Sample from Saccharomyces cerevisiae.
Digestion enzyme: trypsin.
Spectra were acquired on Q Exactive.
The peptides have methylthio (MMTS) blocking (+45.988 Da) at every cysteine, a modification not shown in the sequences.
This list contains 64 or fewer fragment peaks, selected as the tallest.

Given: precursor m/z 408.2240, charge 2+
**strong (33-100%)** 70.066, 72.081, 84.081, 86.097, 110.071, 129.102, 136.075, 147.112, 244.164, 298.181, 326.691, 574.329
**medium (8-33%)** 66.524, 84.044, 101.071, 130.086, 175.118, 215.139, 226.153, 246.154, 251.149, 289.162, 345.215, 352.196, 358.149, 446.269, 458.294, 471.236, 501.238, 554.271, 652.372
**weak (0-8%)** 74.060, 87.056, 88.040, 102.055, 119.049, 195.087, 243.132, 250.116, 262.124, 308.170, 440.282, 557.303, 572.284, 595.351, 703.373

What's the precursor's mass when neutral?
M = (m/z − 1.00728) × 2 = 814.433 Da.

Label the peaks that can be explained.
y1 +K (147.112); y2 +P (244.164); y3 +T (345.215); y4 +L (458.294); y5 +H (595.351); y5++ (298.181); y6 +G (652.372); y6++ (326.691); b3 +YGH (358.149); b4 +L (471.236); b5 +T (572.284); y1-H2O (129.102); y1-NH3 (130.086); y2-H2O (226.153); y4-H2O (440.282); b5-H2O (554.271); internal GH (195.087); internal LT (215.139); internal HL (251.149); internal GHL (308.170); internal HLT (352.196); imm P (70.066); imm T (74.060); imm K-NH3 (84.081); imm L/I (86.097); imm H (110.071); imm Y (136.075)

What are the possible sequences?
YGHLTPK
Chance of being right: 0.99

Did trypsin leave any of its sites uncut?
Zero missed sites.

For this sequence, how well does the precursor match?
With a calculated m/z of 408.2241, the error comes to -0.4 ppm.